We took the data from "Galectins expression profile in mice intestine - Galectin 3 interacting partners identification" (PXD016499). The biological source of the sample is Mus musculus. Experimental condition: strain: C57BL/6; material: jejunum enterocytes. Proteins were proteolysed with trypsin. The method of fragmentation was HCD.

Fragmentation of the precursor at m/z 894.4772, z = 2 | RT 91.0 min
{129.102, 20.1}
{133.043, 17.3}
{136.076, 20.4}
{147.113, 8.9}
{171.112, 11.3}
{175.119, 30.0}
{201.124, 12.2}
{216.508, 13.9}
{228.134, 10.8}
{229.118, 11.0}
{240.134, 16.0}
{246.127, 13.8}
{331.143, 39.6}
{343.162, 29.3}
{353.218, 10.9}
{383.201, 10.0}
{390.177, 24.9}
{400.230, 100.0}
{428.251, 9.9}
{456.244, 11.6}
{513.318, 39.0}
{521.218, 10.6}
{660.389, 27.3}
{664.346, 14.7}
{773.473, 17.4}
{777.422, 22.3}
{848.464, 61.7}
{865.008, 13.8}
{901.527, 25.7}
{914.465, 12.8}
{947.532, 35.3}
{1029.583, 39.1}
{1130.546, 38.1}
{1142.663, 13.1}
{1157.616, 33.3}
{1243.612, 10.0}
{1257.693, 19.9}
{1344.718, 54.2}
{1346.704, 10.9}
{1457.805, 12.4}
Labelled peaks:
400.230 y(3)+
1344.718 y(11)+
331.143 b(3)+
1029.583 y(8)+
513.318 y(4)+
175.119 y(1)+
660.389 y(5)+
901.527 y(7)+
1257.693 y(10)+
773.473 y(6)+
133.043 C(cam) immonium
664.346 y(11)-NH3++
1142.663 y(9)+
1457.805 y(12)+
201.124 int. LS
171.112 b(2)+
229.118 int. DI
383.201 y(3)-NH3+
Assignment: VAC(+57.02)LSDIQQLFLPQR (99%)
PTMs: carbamidomethylation on C3
Theoretical neutral mass: 1786.9400 Da
Error: -0.1 ppm
Explained intensity: 53%
From protein: Phosphatidate phosphatase LPIN3 (Lpin3, Q99PI4)
Residues: 740-754